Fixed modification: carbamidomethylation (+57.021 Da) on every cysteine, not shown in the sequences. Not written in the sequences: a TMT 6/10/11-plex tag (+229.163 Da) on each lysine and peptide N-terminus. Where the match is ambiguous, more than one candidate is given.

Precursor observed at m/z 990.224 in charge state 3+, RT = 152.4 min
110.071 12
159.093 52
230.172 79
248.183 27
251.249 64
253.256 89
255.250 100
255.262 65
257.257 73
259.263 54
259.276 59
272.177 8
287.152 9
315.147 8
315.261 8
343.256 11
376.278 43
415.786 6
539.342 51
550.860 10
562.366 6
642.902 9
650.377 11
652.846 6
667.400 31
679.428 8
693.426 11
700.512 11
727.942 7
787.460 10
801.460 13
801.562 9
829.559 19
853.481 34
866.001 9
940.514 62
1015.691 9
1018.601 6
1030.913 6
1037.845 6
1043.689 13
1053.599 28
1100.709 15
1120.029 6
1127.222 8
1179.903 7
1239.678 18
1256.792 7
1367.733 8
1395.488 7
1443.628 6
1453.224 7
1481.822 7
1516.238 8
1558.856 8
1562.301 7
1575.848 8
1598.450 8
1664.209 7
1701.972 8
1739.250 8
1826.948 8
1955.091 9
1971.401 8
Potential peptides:
#1 LKELTGPSTSEQWLSWQYK [almost certain, 99%]
Molecular formula: C129[13C]12H217N28[15N]3O38
Backbone bonds with an ion: 15 of 18
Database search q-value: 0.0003
From protein: dynamin GTPase (MGAL_10B028612, A0A8B6ESA5)
Residues: 256-274
Organism: Mytilus galloprovincialis
Measured neutral mass: 2967.650 Da
Residues whose order the peaks leave open: L4-T5, P7-S8, S10-E11
Labelled peaks: 230.17: intact tag | 940.51: y5 | 159.09: immonium W | 539.34: y2 | 376.28: y1 | 853.48: y4 | 667.40: y3 | 1053.60: y6 | 829.56: b3 | 1239.68: y7 | 1100.71: b6 | 1043.69: b5 | 801.46: b11(2+) | 700.51: b2 | 343.26: b1 | 693.43: b9(2+) | 650.38: y3-17 | 550.86: b6(2+) | 642.90: b8(2+) | 801.56: a3 | 1015.69: a5 | 315.26: a1 | 1367.73: y8 | 727.94: b10-18(2+)

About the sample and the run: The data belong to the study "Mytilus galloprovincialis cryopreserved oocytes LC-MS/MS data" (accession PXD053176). Taxon: Mytilus galloprovincialis. Sample details: material: oocytes; multiplexed conditions: seawater control, DMSO 1.5 M, ethylene glycol 1.5 M, each cryoprotectant with flash freezing or monitored slow freezing; fraction: 8. Protease used: trypsin. The mass spectrometer used for acquisition was LTQ Orbitrap Elite.